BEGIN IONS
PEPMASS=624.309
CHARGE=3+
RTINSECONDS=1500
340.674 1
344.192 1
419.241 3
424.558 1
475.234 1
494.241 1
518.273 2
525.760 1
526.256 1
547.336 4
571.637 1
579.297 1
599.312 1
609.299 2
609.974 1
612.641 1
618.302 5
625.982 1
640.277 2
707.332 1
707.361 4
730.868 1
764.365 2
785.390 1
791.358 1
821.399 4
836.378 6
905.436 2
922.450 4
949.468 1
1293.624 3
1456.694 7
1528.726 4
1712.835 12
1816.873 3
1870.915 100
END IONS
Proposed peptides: {"GTK(+57.02)AYEEITNC(+57.02)KPFR": "80%", "(+57.02)-GTKAYEEITNC(+57.02)KPFR": "5%"}
These differ only in where the modification sits.
From protein: TonB-dependent outer membrane receptor ChvT (chvT, A0A0H3CCA6)
Position in protein: 589-603
Protein's organism: Caulobacter vibrioides
Ions assigned, taking the likeliest candidate: 344.192 is b3 | 419.241 is y3 | 475.234 is b8++ | 518.273 is y8++ | 525.760 is b9++ | 547.336 is y4 | 618.302 is parent-H2O+++ | 707.332 is b6 | 707.361 is y5 | 764.365 is y12++ | 821.399 is y6 | 836.378 is b7 | 905.436 is y7-NH3 | 922.450 is y7 | 949.468 is b8 | 1293.624 is y10 | 1456.694 is y11 | 1712.835 is y13 | 1870.915 is parent

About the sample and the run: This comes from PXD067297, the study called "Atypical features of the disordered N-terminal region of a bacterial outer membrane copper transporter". Species: Caulobacter vibrioides NA1000. Conditions of this sample: strain: NA1000; medium: PYE. Digested with trypsin. Mass spectrometer: timsTOF Pro.